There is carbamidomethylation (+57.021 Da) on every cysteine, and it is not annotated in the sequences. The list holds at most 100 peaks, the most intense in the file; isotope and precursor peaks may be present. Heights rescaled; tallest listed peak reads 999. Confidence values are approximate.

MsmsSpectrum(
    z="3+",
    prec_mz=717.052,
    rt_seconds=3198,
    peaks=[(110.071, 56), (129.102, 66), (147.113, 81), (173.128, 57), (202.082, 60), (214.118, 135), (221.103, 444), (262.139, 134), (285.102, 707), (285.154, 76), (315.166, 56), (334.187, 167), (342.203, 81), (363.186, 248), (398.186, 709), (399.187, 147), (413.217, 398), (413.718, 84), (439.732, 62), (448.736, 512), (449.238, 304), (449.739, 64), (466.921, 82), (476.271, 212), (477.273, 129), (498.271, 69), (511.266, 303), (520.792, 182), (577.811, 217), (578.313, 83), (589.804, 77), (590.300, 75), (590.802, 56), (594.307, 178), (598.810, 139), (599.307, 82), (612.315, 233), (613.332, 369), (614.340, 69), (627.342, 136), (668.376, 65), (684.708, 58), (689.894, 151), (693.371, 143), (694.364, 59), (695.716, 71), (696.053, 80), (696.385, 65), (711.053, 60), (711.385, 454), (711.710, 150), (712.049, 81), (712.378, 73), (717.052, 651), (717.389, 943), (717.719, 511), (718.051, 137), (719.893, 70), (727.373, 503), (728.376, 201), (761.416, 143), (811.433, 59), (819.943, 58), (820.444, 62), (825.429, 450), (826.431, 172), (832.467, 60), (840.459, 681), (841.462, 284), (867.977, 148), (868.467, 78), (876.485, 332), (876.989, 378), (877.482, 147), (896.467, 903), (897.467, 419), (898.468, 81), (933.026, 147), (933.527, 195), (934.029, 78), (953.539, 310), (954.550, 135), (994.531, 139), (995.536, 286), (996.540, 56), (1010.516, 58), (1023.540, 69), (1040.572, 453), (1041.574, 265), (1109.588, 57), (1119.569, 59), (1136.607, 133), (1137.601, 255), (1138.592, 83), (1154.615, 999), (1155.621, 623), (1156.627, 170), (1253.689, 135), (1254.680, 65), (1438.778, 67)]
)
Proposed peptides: {"M[Oxidation]HILTVNAVNSLLNHLTDK": 0.99}
Formula: C93H157N27O29S
Theoretical neutral mass: 2148.1361 Da
Explained intensity: 93%
Taxon: Homo sapiens
Residues the ladder does not order: M1-H2
Annotation: imm H at 110.071, y1-H2O at 129.102, y1 at 147.113, NS internal at 202.082, VN internal at 214.118, b2-CH4SO at 221.103, y2 at 262.139, b2 at 285.102, VNA internal at 285.154, TVN internal at 315.166, b3-CH4SO at 334.187, y3 at 363.186, b3 at 398.186, b3 iso1 at 399.187, b7^2 at 413.217, b7^2 iso1 at 413.718, b8-H2O^2 at 439.732, b8^2 at 448.736, b8^2 iso1 at 449.238, b8^2 iso2 at 449.739, y4 at 476.271, y4 iso1 at 477.273, b9^2 at 498.271, b4 at 511.266, y9^2 at 520.792, y10^2 at 577.811, y10^2 iso1 at 578.313, b11-H2O^2 at 589.804, b11-H2O^2 iso1 at 590.300, b11-H2O^2 iso2 at 590.802, b5-H2O at 594.307, b11^2 at 598.810, b11^2 iso1 at 599.307, b5 at 612.315, y5 at 613.332, y5 iso1 at 614.340, y11^2 at 627.342, b6-H2O at 693.371, parent-CH4SO^3 at 695.716, parent-CH4SO^3 iso1 at 696.053, parent-CH4SO^3 iso2 at 696.385, parent-H2O^3 at 711.053, b6 at 711.385, parent^3 at 717.052, parent^3 iso1 at 717.389, parent^3 iso2 at 717.719, parent^3 iso3 at 718.051, y13^2 at 719.893, y6 at 727.373, y6 iso1 at 728.376, y15-NH3^2 at 811.433, y15^2 at 819.943, y15^2 iso1 at 820.444, b7 at 825.429, b7 iso1 at 826.431, b8-CH4SO at 832.467, y7 at 840.459, y7 iso1 at 841.462, y16-NH3^2 at 867.977, a8 at 868.467, y16^2 at 876.485, y16^2 iso1 at 876.989, b8 at 896.467, b8 iso1 at 897.467, b8 iso2 at 898.468, y17^2 at 933.026, y17^2 iso1 at 933.527, y17^2 iso2 at 934.029, y8 at 953.539, y8 iso1 at 954.550, b9 at 995.536, b9 iso1 at 996.540, y9-NH3 at 1023.540, y9 at 1040.572, y9 iso1 at 1041.574, b10 at 1109.588, y10-H2O at 1136.607, y10-NH3 at 1137.601, y10 at 1154.615, y10 iso1 at 1155.621, y10 iso2 at 1156.627, y11 at 1253.689, y13 at 1438.778

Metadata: The specimen is from Homo sapiens. Fragmentation method: HCD.